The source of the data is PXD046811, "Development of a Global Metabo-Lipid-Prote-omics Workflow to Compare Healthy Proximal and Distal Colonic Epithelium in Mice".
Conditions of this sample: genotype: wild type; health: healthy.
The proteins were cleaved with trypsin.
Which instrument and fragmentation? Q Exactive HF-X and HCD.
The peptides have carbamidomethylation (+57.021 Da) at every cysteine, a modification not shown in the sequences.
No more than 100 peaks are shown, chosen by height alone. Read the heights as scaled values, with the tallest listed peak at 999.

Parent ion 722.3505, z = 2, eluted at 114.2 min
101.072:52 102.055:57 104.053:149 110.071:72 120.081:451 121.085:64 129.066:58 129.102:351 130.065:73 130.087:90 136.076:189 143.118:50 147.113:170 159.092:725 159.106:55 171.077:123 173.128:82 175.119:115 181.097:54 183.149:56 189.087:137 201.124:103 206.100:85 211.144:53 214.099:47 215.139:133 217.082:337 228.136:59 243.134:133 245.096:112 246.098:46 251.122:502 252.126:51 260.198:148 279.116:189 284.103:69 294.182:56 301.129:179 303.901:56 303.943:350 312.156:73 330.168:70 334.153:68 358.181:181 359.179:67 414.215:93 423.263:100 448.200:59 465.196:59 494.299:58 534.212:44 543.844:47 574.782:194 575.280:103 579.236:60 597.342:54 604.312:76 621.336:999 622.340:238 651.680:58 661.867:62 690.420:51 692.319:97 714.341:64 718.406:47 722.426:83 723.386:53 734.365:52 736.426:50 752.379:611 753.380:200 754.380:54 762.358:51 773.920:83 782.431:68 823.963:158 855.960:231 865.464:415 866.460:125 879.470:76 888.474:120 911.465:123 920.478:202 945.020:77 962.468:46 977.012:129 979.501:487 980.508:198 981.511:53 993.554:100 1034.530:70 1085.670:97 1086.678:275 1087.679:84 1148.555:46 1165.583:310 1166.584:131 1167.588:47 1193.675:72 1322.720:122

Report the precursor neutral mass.
1442.686 Da, which is the difference m/z − 1.00728 multiplied by 2.

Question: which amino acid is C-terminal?
Arginine [R].

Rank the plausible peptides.
MFWNLMPFTTR, confident

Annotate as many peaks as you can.
y1 (175.119); y5 (621.336); y6 (752.379); y7 (865.464); y8 (979.501); y9 (1165.583); b2 (279.116); b3 (465.196); b4 (579.236); b5 (692.319); y5-17 (604.312); y6-18 (734.365); y8-17 (962.468); y9-17 (1148.555); y9-17(2+) (574.782); a2 (251.122); int NL (228.136); int WN (301.129); int FW (334.153); int WNL (414.215); int FWN (448.200); immonium M (104.053); immonium F (120.081); immonium W (159.092); immonium F isotope (121.085); a2 isotope (252.126); y9-17(2+) isotope (575.280); y5 isotope (622.340); y6 isotope (753.380); y6 2nd isotope (754.380); y7 isotope (866.460); y8 isotope (980.508); y8 2nd isotope (981.511); y9 isotope (1166.584); y9 2nd isotope (1167.588)

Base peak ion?
It is y5 at m/z 621.336: the last 5 residues (PFTTR), charge 1+.

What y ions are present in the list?
y1, y5, y6, y7, y8 and y9.

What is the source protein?
Signal transducer and activator of transcription 5B (Stat5b, P42232), residues 639 to 649.